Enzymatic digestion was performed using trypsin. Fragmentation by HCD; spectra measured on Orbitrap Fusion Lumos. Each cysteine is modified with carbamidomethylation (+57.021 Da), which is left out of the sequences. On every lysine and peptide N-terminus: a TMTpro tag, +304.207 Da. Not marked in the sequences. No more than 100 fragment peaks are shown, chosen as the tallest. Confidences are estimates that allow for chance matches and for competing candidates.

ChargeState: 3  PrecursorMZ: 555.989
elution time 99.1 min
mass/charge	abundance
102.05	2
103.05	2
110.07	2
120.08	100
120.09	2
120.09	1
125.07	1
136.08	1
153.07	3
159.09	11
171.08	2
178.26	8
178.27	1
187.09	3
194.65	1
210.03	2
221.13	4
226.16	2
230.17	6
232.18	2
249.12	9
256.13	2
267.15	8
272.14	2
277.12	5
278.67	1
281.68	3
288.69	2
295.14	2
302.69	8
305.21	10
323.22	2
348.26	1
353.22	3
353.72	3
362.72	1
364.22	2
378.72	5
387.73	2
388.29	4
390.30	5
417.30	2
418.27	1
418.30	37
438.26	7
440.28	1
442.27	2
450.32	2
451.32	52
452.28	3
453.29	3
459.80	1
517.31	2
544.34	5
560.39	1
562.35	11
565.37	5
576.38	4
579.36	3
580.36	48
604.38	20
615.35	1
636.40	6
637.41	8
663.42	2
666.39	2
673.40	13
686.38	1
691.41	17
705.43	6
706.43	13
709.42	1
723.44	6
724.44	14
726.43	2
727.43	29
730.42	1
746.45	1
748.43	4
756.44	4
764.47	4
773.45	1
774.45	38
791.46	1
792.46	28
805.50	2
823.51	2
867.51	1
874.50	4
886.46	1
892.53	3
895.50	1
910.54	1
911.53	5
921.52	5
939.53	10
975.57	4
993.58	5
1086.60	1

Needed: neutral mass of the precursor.
Result 1664.945 Da; calc: (m/z − 1.00728) × 3.

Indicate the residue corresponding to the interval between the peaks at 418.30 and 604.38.
The match is tryptophan (W): gap 186.08, residue mass 186.08.

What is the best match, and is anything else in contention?
LWSTFFEK
Match probability: 0.99

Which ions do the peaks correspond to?
102.05 (immonium E), 120.08 (immonium F), 159.09 (immonium W), 221.13 (internal TF-CO), 226.16 (y1++), 249.12 (internal TF), 267.15 (internal FF-CO), 277.12 (internal FE), 281.68 (y2-H2O++), 295.14 (internal FF), 305.21 (intact tag), 364.22 (y3++), 390.30 (a1+), 418.30 (b1+), 451.32 (y1+), 562.35 (y2-H2O+), 576.38 (a2+), 580.36 (y2+), 604.38 (b2+), 663.42 (a3+), 673.40 (b3-H2O+), 691.41 (b3+), 709.42 (y3-H2O+), 727.43 (y3+), 764.47 (a4+), 774.45 (b4-H2O+), 792.46 (b4+), 874.50 (y4+), 911.53 (a5+), 921.52 (b5-H2O+), 939.53 (b5+), 1086.60 (b6+)

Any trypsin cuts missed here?
No.

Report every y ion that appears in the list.
y1, y2, y3 and y4.

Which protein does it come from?
aldose reductase (Akr1b10, Q8BIV6), residues 79 to 86.

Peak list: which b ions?
b1, b2, b3, b4, b5 and b6.